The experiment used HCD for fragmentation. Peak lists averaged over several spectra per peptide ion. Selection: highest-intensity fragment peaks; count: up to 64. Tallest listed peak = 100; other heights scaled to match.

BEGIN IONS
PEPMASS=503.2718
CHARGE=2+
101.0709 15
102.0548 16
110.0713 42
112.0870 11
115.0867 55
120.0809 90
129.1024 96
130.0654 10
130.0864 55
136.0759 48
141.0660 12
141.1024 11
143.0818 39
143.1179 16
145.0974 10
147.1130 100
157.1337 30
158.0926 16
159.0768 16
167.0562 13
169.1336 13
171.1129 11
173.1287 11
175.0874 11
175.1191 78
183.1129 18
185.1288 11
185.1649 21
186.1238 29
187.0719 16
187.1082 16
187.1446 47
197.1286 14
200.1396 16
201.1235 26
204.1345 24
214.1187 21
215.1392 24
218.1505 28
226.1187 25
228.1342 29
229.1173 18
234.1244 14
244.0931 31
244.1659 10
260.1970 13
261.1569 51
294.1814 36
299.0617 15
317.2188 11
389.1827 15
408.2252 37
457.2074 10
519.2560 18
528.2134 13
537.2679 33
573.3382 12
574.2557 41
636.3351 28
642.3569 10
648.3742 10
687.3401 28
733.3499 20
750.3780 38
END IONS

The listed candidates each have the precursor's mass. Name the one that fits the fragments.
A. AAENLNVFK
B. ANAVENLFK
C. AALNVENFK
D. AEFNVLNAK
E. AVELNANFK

Answer: C

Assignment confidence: firm, 99%
Matched peaks: y1 at 147.11, y2 at 294.18, y3 at 408.23, y4 at 537.27, y5 at 636.34, y6 at 750.38, b2 at 143.08, y1-H2O at 129.10, y1-NH3 at 130.09, y4-H2O at 519.26, y6-NH3 at 733.35, a2 at 115.09, int. NVEN at 457.21, imm E at 102.05, imm F at 120.08